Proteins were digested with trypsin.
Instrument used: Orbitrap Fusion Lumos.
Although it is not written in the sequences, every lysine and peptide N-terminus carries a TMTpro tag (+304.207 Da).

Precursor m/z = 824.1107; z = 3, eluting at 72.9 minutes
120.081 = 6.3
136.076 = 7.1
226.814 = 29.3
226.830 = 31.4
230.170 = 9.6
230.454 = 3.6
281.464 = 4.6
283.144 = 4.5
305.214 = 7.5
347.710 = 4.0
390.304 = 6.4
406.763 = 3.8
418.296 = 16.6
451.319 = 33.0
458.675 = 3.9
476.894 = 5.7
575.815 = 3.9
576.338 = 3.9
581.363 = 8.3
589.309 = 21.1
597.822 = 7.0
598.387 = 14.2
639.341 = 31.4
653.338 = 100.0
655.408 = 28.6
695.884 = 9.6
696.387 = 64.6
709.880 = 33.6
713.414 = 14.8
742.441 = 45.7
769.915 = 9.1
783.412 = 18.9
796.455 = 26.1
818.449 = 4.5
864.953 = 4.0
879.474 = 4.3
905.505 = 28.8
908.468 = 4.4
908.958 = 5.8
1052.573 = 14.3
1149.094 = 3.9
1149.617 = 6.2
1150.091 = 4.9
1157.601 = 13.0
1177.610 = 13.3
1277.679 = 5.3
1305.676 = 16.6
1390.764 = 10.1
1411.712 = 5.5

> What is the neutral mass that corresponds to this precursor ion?
2469.310 Da, calculated as (m/z − 1.00728) × 3.

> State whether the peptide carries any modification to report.
The answer is no.

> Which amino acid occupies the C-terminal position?
Lysine [K].

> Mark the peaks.
451.32 (y1 +K) | 598.39 (y2 +F) | 655.41 (y3 +G) | 742.44 (y4 +S) | 905.51 (y5 +Y) | 1052.57 (y6 +F) | 576.34 (b2 +RD) | 1177.61 (b8) | 589.31 (b8 2+) | 1305.68 (b9 +Q) | 653.34 (b9 2+) | 709.88 (b10 2+ +I) | 783.41 (b11 2+ +F) | 864.95 (b12 2+ +Y) | 908.47 (b13 2+ +S) | 581.36 (y2-NH3) | 1149.62 (a8) | 1277.68 (a9) | 120.08 (imm F) | 136.08 (imm Y) | 305.21 (tag ion)

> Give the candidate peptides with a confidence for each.
RDNLTGSEQIFYSGFK
Certainty: 0.99
Runners-up: none

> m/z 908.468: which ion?
m/z 908.468 is b13 2+: the first 13 residues (RDNLTGSEQIFYS), charge 2+.

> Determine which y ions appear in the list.
y1, y2, y3, y4, y5 and y6.